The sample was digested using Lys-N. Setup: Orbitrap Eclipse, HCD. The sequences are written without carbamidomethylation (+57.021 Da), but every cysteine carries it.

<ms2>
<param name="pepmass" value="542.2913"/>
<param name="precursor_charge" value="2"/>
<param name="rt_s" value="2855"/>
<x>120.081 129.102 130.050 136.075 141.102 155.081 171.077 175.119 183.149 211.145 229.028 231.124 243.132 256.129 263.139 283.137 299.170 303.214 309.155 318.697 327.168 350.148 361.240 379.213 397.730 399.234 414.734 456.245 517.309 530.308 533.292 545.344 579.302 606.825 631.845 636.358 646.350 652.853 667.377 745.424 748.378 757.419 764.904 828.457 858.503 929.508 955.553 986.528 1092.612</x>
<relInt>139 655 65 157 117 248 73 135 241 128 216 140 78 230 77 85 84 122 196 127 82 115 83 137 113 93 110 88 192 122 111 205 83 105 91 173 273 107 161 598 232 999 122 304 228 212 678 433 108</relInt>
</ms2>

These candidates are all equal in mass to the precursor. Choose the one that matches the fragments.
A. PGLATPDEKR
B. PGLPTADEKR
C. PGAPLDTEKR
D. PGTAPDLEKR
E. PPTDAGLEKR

Best fit: D
Matching b and y ions: 5 for A, 5 for B, 5 for C, 12 for D and 4 for E.

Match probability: 0.99
Fragment assignments:
b(2) 155.081
y(1) 175.119
b(3) 256.129
a(4) 299.170
y(2) 303.214
b(4)-H2O 309.155
b(4) 327.168
y(6) 2+ 379.213
y(7) 2+ 414.734
y(8)-H2O 2+ 456.245
p-H2O 2+ 533.292
y(4) 545.344
y(6) 757.419
y(7) 828.457
y(8) 929.508
y(9) 986.528